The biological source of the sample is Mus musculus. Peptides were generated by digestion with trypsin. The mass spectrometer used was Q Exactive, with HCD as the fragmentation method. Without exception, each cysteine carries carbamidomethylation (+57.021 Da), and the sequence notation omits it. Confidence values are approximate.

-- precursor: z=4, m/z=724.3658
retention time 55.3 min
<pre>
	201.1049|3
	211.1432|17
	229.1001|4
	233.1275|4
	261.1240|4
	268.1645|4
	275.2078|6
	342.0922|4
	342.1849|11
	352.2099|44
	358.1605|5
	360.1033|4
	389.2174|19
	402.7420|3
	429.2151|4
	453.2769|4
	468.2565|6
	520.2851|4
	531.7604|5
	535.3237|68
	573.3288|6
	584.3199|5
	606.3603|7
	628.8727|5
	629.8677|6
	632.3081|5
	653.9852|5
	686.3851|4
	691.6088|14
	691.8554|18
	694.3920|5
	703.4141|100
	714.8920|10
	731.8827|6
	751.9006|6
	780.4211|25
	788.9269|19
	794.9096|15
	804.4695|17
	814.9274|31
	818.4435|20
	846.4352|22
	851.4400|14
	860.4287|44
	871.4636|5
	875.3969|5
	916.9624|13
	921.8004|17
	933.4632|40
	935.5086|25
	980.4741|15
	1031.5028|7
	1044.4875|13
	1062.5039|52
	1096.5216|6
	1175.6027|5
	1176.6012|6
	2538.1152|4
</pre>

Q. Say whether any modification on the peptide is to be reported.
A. The answer is yes: a diglycine remnant of ubiquitin on K4.

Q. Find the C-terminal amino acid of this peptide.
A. Lysine [K].

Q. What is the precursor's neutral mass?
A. 2893.434 Da, calculated as (m/z − 1.00728) × 4.

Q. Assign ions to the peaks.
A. 275.21 -> y2 +KK, 535.32 -> y4 +PY, 268.16 -> y4++, 606.36 -> y5 +A, 703.41 -> y6 +P, 352.21 -> y6++, 818.44 -> y7 +D, 933.46 -> y8 +D, 1062.50 -> y9 +E, 531.76 -> y9++, 1175.60 -> y10 +I, 875.40 -> y15++, 980.47 -> y17++ +PL, 653.99 -> y17+++, 921.80 -> y23+++, 691.61 -> y23++++, 229.10 -> b2 +MP, 342.18 -> b3 +L, 584.32 -> b4 +K[GG], 935.51 -> b7 +TLH, 468.26 -> b7++, 573.33 -> b9++ +PL, 629.87 -> b10++ +L, 694.39 -> b11++ +E, 751.90 -> b12++ +D, 780.42 -> b13++ +G, 860.43 -> b14++ +C, 916.96 -> b15++ +I, 1096.52 -> b18++ +EDD, 686.39 -> y6-NH3, 1044.49 -> y9-H2O, 851.44 -> b14-H2O++, 201.10 -> a2, 211.14 -> int PL, 233.13 -> int PY-CO, 261.12 -> int PY, 342.09 -> int EDD-H2O, 358.16 -> int LED, 360.10 -> int EDD, 389.22 -> int PYK, 429.22 -> int PAPY, 804.47 -> int PLK[GG]TLH, 691.86 -> y23++++ 13C, 1176.60 -> y10 13C

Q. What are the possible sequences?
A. MPLK[GG]TLHPLLEDGCIEDDPAPYKK (prob. 99%)